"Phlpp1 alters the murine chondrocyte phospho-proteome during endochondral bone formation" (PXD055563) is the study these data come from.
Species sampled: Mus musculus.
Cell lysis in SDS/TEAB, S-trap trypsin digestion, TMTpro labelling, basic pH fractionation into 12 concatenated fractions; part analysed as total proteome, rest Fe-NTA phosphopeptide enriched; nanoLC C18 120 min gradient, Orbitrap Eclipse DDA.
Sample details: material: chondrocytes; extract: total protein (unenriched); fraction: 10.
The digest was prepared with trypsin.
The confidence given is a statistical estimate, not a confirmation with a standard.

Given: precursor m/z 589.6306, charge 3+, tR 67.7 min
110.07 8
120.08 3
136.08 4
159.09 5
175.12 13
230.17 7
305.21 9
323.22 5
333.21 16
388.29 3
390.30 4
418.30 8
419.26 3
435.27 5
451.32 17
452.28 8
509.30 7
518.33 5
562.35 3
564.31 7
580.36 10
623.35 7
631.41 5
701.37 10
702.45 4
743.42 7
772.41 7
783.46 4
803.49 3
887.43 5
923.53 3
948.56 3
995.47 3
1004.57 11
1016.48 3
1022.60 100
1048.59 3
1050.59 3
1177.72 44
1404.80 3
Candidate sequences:
#1 (+304.21)-FGNQEDAHEFLR (99%)
Mods: a TMTpro tag on the N-terminus
Calculated monoisotopic mass: 1765.8708 Da
Precursor error: -0.5 ppm
Explained intensity: 25%
Bond coverage: 10 of 11
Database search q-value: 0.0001
Taxon: Mus musculus
Neutral mass: 1765.870 Da
Residues whose order the peaks leave open: F10-L11
Explained peaks: y(1) (175.12) | y(5) (701.37) | whole tag (305.21) | b(1) (452.28) | immonium H (110.07) | b(3) (623.35) | y(6) (772.41) | y(4) (564.31) | b(2) (509.30) | y(7) (887.43) | y(3) (435.27) | y(8) (1016.48) | immonium F (120.08) | b(6) (995.47)